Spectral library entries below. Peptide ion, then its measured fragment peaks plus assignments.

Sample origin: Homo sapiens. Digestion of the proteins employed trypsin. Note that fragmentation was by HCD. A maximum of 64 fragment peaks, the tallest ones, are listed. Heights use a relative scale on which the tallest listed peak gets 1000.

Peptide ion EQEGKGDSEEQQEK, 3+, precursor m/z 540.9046
[
101.072   80 <immonium Q>,
102.055   521 <a1>,
110.072   68,
129.066   673,
129.102   800 <y1-H2O>,
130.050   64,
130.086   71 <y1-NH3>,
135.087   138,
137.116   57,
147.113   242 <y1>,
185.128   68,
186.124   198 <int GK>,
195.077   167,
199.072   59 <int SE-H2O>,
212.103   277,
217.082   72 <int SE>,
223.071   73,
240.098   1000 <b2-H2O>,
241.082   237 <b2-NH3>,
258.109   66 <b2>,
258.146   66 <y2-H2O>,
276.156   173 <y2>,
352.116   167,
358.174   79 <int GKGD>,
386.205   67 <y3-H2O>,
387.189   89 <y3-NH3>,
404.214   189 <y3>,
409.815   66,
427.769   57,
432.781   62,
433.592   56,
464.866   56,
469.204   73,
487.218   59,
492.552   65,
514.260   80 <y4-H2O>,
515.254   180 <y4-NH3>,
516.250   79,
525.821   74,
531.238   73,
532.272   93 <y4>,
543.830   214,
574.251   81,
589.773   64,
608.773   82 <y11-H2O(2+)>,
609.277   99 <y11-NH3(2+)>,
617.776   297 <y11(2+)>,
626.282   53,
634.372   51,
643.304   219 <y5-H2O>,
644.290   79 <y5-NH3>,
661.314   594 <y5>,
664.296   142,
664.788   102,
673.297   483 <y12-H2O(2+)>,
682.305   337 <y12(2+)>,
703.289   59,
709.275   59,
726.300   167 <b7-H2O>,
778.293   66,
795.329   81,
877.393   187 <y7>,
1002.662   56,
1049.434   195 <y9>
]
Confidence in the match: 99%

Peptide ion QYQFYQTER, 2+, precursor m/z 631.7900
[
129.102   28,
135.613   21,
136.075   151 <immonium Y>,
159.065   60,
173.127   21,
175.119   115 <y1>,
181.048   23,
189.601   21,
196.247   27,
228.134   31,
241.068   253,
241.088   23,
246.122   58,
247.107   66,
253.985   51,
255.020   33,
264.133   41 <a2>,
274.118   49 <b2-H2O>,
275.100   31 <b2-NH3>,
284.010   40,
292.127   34 <b2>,
295.011   44,
301.140   67,
305.991   65,
310.021   42,
311.007   255,
370.995   36,
386.383   28,
389.008   35,
402.168   33,
403.161   186 <b3-NH3>,
405.206   35 <y3>,
406.971   72,
413.266   1000,
422.686   59,
440.726   32,
454.972   51,
533.265   161 <y4>,
622.788   310 <prec-H2O(2+)>,
623.287   315 <prec-NH3(2+)>,
696.329   263 <y5>,
727.052   33,
843.399   268 <y6>,
954.432   48 <y7-NH3>,
967.191   41,
971.457   169 <y7>,
1046.527   128,
1184.509   43,
1262.842   38
]
Confidence in the match: 99%

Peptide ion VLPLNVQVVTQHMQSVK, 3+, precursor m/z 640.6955
[
101.071   65 <immonium Q>,
110.072   46 <immonium H>,
120.081   128,
129.102   200 <y1-H2O>,
130.086   65 <y1-NH3>,
147.113   128 <y1>,
157.133   149,
169.134   39,
183.149   464 <int LP-CO>,
185.130   67,
185.165   1000 <a2>,
186.124   91 <int NV-CO>,
211.144   261 <int LP>,
213.160   355 <b2>,
214.119   63 <int NV>,
228.134   107 <int LN>,
248.160   39,
300.156   45,
325.187   290 <int PLN>,
327.202   45 <int LNV>,
333.213   64 <y3>,
339.238   92,
342.177   85 <int NVQ>,
365.191   43 <y6(2+)>,
372.224   89,
396.261   76,
424.256   120 <int PLNV>,
441.238   46,
443.260   40 <y4-H2O>,
452.323   64,
461.271   48 <y4>,
463.258   50,
479.743   40 <y8(2+)>,
552.315   113 <int PLNVQ>,
564.304   67,
569.978   565 <y15(3+)>,
578.811   40 <y10(2+)>,
592.311   78 <y5>,
602.388   38,
633.836   51 <y11-H2O(2+)>,
634.335   106,
642.842   80 <y11(2+)>,
643.356   58,
651.383   109 <int PLNVQV>,
688.928   52,
689.421   38,
692.373   90 <y12(2+)>,
729.379   213,
749.396   281 <y13(2+)>,
782.443   50,
796.463   55,
805.938   116 <y14(2+)>,
811.918   42,
845.954   50 <y15-NH3(2+)>,
853.976   160,
854.469   452 <y15(2+)>,
857.430   60 <y7>,
869.420   84,
925.510   302,
958.477   201 <y8>,
1038.595   57,
1057.546   192 <y9>,
1156.613   106 <y10>,
1284.675   99 <y11>
]
Confidence in the match: 99%

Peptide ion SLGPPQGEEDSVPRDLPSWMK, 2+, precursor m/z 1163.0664
[
127.087   136 <int GP-CO>,
147.113   68 <y1>,
155.082   68 <int GP>,
159.092   63 <immonium W>,
173.129   81 <a2>,
201.123   70 <b2>,
258.146   88 <b3>,
269.163   70,
278.154   80 <y2>,
296.161   70,
323.173   40 <int PPQ>,
355.197   62 <b4>,
380.195   89 <int GPPQ>,
464.235   88 <y3>,
580.310   79 <b6>,
648.318   348 <y5>,
753.305   82,
761.402   203 <y6>,
766.383   30 <b8>,
810.328   71,
896.425   33,
970.462   37,
985.966   31 <y17(2+)>,
986.470   83,
990.458   32,
1010.441   111 <b10>,
1011.462   83,
1015.495   31 <y8-NH3>,
1024.989   38,
1025.484   77 <y18-H2O(2+)>,
1026.485   78,
1034.495   598 <y18(2+)>,
1034.995   863 <y18(2+)+i>,
1054.007   75 <y19-H2O(2+)>,
1063.008   535 <y19(2+)>,
1063.506   1000 <y19(2+)+i>,
1090.510   37,
1109.568   32,
1109.900   58,
1119.539   35 <y20(2+)>,
1129.583   340 <y9>,
1137.048   34,
1154.054   107 <prec-H2O(2+)>,
1154.554   222 <prec-NH3(2+)>,
1167.672   30,
1168.078   35,
1172.595   30,
1196.537   65 <b12>,
1228.647   64 <y10>,
1315.669   202 <y11>,
1321.620   39,
1325.601   82,
1326.621   73,
1430.698   39 <y12>,
1431.708   82 <b14-H2O>,
1559.760   79 <y13>,
1560.750   85 <y13+i>,
1564.724   167 <b15>,
1677.814   144 <b16>,
1745.822   146 <y15>,
1746.801   150,
1970.919   94 <y17>,
1971.931   186 <y17+i>,
1972.901   87
]
Confidence in the match: 99%